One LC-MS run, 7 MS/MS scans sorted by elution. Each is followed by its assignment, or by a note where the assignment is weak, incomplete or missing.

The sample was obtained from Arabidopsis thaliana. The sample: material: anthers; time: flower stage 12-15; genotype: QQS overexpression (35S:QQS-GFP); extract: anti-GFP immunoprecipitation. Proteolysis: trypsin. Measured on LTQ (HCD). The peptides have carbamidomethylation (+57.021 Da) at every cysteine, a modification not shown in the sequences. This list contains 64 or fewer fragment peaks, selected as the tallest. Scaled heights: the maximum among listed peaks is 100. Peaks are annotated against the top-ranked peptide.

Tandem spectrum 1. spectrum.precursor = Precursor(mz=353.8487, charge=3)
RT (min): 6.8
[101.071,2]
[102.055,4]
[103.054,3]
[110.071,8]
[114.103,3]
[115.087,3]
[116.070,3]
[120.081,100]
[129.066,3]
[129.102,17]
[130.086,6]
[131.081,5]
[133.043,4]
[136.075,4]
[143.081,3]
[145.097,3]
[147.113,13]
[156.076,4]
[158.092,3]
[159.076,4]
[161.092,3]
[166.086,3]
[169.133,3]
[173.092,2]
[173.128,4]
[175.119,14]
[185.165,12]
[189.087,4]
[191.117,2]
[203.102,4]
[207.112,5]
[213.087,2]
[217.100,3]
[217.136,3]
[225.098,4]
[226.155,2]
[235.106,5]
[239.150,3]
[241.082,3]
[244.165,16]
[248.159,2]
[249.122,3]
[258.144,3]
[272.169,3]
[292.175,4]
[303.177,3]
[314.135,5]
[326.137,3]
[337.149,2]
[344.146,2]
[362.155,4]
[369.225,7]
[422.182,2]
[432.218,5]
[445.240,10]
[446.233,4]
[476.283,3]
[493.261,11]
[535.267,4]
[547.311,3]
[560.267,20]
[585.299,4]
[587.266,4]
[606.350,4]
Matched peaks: y1 +R at 175.119; y2 +P at 272.169; y3 +P at 369.225; y5 +SE at 585.299; b2 +HS at 225.098; b3 +H at 362.155; y1-NH3 at 158.092; b3-H2O at 344.146; imm. E at 102.055; imm. H at 110.071
Suggested sequence: HSHISEPPR
Confidence: 0.90
Elemental formula: C45H70N16O14
Error: -1.4 ppm

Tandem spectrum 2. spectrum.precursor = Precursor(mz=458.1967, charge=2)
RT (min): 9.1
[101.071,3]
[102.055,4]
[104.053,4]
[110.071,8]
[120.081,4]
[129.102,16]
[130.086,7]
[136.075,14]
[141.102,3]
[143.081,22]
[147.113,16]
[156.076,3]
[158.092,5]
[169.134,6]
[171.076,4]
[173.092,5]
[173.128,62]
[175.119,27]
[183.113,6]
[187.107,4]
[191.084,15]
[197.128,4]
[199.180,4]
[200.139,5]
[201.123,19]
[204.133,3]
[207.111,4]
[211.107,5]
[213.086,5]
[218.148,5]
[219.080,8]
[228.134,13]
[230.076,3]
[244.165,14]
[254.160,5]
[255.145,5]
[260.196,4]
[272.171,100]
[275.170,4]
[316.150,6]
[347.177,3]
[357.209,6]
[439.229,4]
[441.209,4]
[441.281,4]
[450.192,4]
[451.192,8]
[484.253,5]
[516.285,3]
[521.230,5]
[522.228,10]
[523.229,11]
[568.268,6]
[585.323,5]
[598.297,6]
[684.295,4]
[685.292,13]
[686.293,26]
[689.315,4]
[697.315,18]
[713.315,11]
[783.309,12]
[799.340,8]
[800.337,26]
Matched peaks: y1 +R at 175.119; y3 +TY at 439.229; y4 +E at 568.268; y5 +E at 697.315; b2 +SM at 219.080; y1-NH3 at 158.092; a2 at 191.084; imm. E at 102.055; imm. M at 104.053; imm. Y at 136.075
Suggested sequence: SMEETYR
Confidence: 0.95
Elemental formula: C37H58N10O15S
Error: -1.7 ppm

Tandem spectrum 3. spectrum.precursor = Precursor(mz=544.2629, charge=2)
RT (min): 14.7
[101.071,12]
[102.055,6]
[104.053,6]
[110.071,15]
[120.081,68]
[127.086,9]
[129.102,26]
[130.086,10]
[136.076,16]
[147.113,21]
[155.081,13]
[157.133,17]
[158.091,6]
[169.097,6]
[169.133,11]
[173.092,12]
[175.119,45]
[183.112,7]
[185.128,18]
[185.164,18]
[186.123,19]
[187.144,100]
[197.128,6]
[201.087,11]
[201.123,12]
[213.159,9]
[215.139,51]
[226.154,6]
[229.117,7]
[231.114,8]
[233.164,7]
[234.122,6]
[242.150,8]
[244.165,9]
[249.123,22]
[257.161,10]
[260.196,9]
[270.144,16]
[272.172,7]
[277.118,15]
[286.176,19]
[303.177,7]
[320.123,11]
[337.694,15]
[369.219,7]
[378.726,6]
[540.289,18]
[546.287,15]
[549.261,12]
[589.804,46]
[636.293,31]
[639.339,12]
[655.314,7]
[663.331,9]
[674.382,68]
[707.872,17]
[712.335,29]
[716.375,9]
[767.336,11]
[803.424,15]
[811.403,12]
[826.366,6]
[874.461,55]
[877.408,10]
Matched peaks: y1 +R at 175.119; y2 +P at 272.172; y6 at 540.289; y7 +D at 655.314; y8 +G at 712.335; y9 +V at 811.403; b2 +EF at 277.118; y1-NH3 at 158.091; a1 at 102.055; a2 at 249.123; imm. F at 120.081
Suggested sequence: EFVGDGGGPPR
Confidence: 0.99
Elemental formula: C47H70N14O16
Error: +1.7 ppm

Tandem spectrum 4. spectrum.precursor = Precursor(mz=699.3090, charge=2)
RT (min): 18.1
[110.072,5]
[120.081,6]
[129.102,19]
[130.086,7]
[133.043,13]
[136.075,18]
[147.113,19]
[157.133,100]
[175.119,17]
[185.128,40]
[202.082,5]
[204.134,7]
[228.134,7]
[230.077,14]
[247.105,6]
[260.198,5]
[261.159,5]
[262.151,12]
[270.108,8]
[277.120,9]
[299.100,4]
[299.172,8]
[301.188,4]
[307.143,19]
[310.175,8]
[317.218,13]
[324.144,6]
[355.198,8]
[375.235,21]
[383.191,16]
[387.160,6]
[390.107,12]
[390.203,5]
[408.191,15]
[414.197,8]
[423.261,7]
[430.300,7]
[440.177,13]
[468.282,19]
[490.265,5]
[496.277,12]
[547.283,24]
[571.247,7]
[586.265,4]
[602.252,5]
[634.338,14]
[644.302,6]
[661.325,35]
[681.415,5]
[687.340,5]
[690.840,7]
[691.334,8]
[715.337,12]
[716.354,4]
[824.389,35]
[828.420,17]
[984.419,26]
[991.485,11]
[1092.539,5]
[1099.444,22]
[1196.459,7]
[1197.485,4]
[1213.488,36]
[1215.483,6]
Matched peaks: y1 +R at 175.119; y2 +S at 262.151; y3 +L at 375.235; y4 +D at 490.265; y5 +G at 547.283; y6 +N at 661.325; y7 +Y at 824.389; y8 +C at 984.419; y9 +D at 1099.444; y10 +N at 1213.488; b2 +AI at 185.128; b3 +N at 299.172; b4 +D at 414.197; y6-NH3 at 644.302; y10-NH3 at 1196.459; a2 at 157.133; internal-ND-CO at 202.082; internal-IN at 228.134; internal-ND at 230.077; internal-NDC at 390.107; imm. C(cam) at 133.043; imm. Y at 136.075
Suggested sequence: AINDCYNGDLSR
Confidence: 0.50
Also possible: ALNDCYNGDLSR 0.50
The I/L forms fit the peaks equally well.

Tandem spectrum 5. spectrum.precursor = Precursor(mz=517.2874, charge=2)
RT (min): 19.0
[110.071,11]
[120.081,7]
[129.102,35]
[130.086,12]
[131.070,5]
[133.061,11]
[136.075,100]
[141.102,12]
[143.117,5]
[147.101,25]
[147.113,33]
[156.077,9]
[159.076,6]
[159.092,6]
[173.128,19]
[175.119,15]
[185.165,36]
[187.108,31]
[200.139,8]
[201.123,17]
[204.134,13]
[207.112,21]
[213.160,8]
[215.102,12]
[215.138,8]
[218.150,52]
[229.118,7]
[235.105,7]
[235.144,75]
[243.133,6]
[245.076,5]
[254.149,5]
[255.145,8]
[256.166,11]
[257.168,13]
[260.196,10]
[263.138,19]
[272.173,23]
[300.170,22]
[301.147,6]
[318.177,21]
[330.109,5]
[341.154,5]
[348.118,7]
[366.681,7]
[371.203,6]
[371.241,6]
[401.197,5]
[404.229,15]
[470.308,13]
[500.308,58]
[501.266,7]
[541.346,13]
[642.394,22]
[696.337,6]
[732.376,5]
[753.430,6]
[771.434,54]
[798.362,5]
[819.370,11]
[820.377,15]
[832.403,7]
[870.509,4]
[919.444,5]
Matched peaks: y1 +R at 175.119; y2 +P at 272.173; y3 +V at 371.241; y4 +V at 470.308; y5 +A at 541.346; y6 +T at 642.394; y7 +E at 771.434; y8 +V at 870.509; b2 +YV at 263.138; y2-NH3 at 255.145; y7-H2O at 753.430; a2 at 235.144; imm. Y at 136.075
Suggested sequence: YVETAVVPR
Confidence: 0.99
Elemental formula: C47H76N12O14
Error: -0.1 ppm

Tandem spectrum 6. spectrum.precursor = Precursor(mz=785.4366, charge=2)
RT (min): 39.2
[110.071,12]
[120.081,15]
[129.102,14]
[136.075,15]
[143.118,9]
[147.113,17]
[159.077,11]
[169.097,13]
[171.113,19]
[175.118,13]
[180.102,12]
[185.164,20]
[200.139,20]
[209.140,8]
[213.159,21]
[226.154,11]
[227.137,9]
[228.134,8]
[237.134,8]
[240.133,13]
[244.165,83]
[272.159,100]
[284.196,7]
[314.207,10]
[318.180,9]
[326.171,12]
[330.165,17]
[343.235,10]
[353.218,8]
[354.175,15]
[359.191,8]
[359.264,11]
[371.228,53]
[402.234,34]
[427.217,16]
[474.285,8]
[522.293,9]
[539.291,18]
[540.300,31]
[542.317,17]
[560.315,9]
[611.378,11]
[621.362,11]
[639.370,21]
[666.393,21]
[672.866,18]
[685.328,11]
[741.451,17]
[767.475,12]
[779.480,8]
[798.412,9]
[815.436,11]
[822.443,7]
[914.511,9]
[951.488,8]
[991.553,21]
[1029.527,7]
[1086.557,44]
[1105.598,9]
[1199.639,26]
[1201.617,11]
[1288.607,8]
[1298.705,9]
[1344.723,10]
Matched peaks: y1 +K at 147.113; y4 +PSA at 402.234; y5 +H at 539.291; y7 +YI at 815.436; y8 +V at 914.511; y9 +D at 1029.527; y10 +G at 1086.557; y11 +I at 1199.639; y12 +V at 1298.705; b2 +SA at 159.077; b3 +I at 272.159; b4 +V at 371.228; y1-H2O at 129.102; y2-H2O at 200.139; y7-NH3 at 798.412; b4-H2O at 353.218; a3 at 244.165; a4 at 343.235; internal-IG-CO at 143.118; internal-IG at 171.113; internal-IV-CO at 185.164; internal-IV at 213.159; internal-AIV at 284.196; imm. H at 110.071; imm. Y at 136.075
Suggested sequence: SAIVIGDVYIHPSAK
Confidence: 0.99
Elemental formula: C72H116N18O21
Error: +1.5 ppm

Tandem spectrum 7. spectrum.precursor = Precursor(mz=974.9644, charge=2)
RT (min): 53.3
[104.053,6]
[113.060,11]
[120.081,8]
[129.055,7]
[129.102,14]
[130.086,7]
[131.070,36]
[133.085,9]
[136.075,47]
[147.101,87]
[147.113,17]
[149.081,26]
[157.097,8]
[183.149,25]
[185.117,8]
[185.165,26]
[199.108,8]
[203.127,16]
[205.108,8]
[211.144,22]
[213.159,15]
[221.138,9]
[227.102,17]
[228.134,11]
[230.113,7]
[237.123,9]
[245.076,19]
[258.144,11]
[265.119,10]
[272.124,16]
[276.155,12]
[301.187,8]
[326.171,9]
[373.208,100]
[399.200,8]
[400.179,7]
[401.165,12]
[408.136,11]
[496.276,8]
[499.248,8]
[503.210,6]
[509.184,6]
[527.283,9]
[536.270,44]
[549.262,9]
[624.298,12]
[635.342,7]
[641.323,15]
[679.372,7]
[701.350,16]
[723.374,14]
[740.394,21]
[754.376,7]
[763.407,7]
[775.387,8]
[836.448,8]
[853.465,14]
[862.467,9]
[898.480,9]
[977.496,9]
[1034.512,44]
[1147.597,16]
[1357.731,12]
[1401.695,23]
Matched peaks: y1 +K at 147.113; y2 +E at 276.155; y4 +SW at 549.262; y7 +HLV at 898.480; y11 at 1401.695; y11++ at 701.350; b2 +GV at 157.097; b3 +D at 272.124; b4 +E at 401.165; y1-NH3 at 130.086; y2-H2O at 258.144; a2 at 129.102; imm. F at 120.081
Suggested sequence: GVDEFPFCVHLVSWEK
Confidence: 0.99
Elemental formula: C91H129N21O25S
Error: -2.4 ppm
Likely also present: VIENANVIMATYEDPLLGDVQVYPEK/3 at m/z 974.16, with b2 at 213.159; y3 at 373.208; b5 at 527.283; y4 at 536.270; y5 at 635.342; b6 at 641.323; b7 at 740.394; y7 at 862.467; y8 at 977.496; y9 at 1034.512; y10 at 1147.597; y12 at 1357.731